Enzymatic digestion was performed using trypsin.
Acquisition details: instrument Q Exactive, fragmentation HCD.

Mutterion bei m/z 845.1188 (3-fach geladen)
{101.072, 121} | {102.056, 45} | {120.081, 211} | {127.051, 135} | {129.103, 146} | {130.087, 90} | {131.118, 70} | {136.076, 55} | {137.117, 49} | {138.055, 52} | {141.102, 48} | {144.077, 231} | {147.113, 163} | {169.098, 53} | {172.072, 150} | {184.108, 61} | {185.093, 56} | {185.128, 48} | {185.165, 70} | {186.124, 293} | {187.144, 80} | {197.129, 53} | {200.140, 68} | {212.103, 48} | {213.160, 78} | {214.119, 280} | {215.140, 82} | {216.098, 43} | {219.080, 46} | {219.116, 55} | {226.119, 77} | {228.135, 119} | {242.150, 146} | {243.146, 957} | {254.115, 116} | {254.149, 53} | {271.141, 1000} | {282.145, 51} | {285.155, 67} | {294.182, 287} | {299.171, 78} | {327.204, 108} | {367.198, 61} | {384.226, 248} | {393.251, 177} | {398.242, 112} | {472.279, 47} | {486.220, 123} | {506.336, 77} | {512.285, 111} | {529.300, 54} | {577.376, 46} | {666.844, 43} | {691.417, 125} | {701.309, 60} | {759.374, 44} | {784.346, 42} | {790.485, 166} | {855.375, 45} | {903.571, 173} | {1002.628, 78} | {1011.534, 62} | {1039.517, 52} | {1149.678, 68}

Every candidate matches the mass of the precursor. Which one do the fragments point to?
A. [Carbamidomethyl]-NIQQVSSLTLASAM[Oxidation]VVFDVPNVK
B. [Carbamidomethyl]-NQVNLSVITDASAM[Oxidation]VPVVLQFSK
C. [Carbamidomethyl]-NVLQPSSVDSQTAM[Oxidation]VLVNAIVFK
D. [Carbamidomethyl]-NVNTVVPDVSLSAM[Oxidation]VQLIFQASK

C

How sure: high, 85%
Annotation: imm. Q (101.072), imm. F (120.081), y1-H2O+ (129.103), y1-NH3+ (130.087), a1+ (144.077), y1+ (147.113), b1+ (172.072), internal-PS (185.093), internal-AI (185.128), internal-VL-CO (185.165), internal-VN-CO (186.124), y3++ (197.129), internal-VL (213.160), internal-VN (214.119), internal-SQ (216.098), internal-AM[Oxidation] (219.080), internal-QP (226.119), internal-LQ (242.150), a2+ (243.146), b2-NH3+ (254.115), b2+ (271.141), internal-VNA (285.155), y2+ (294.182), internal-NAI (299.171), internal-LVN (327.204), b3-NH3+ (367.198), b3+ (384.226), y3+ (393.251), internal-LVNA (398.242), internal-PSSVD (486.220), y4+ (506.336), b4+ (512.285), y5+ (577.376), y6+ (691.417), y7+ (790.485), y8+ (903.571), y19++ (1011.534), y10+ (1149.678)